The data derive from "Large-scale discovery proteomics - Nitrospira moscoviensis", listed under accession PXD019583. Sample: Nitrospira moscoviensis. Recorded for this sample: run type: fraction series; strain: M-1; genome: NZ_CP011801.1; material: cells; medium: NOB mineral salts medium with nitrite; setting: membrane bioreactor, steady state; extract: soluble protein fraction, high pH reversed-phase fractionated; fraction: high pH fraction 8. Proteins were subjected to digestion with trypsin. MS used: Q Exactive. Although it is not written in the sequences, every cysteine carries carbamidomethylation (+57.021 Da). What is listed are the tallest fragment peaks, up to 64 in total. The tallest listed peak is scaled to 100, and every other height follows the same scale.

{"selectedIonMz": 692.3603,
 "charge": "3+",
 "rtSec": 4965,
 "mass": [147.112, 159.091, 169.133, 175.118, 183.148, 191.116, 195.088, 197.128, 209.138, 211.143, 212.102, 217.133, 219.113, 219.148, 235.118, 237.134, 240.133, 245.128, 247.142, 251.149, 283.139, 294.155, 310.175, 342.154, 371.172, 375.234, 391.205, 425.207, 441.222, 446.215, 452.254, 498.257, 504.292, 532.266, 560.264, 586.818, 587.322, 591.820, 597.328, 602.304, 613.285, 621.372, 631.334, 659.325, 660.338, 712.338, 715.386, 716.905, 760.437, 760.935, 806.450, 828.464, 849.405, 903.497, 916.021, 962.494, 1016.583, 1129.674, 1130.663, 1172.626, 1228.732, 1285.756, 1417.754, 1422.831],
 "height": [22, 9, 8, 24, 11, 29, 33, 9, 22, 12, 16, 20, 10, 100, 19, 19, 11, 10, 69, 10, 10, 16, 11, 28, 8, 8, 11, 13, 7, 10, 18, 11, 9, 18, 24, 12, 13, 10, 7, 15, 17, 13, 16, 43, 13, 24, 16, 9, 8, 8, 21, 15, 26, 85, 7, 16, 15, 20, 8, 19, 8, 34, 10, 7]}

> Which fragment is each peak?
147.112 (y1 +K), 310.175 (y2 +Y), 498.257 (y4 +TS), 613.285 (y5 +D), 712.338 (y6 +V), 849.405 (y7 +H), 425.207 (y7 2+), 962.494 (y8 +L), 1172.626 (y10 +PL), 586.818 (y10 2+), 219.113 (b2 +AF), 560.264 (b5 +FGH), 659.325 (b6 +V), 191.116 (a2), 532.266 (a5), 631.334 (a6), 294.155 (internal GHV), 342.154 (internal FGH), 391.205 (internal GHVP), 441.222 (internal FGHV), 587.322 (y10 2+ isotope)

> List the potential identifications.
* AFFGHVPFPLLHVDTSYK 0.99
Another precursor seems to contribute: FVVPNPHGVLLPGQFVTVR, charge 3, m/z 692.73; its peaks: 175.118 (y1), 247.142 (b2), 375.234 (y3), 621.372 (y5), 806.450 (y7), 903.497 (y8), 1016.583 (y9), 1129.674 (y10), 1228.732 (y11), 1285.756 (y12)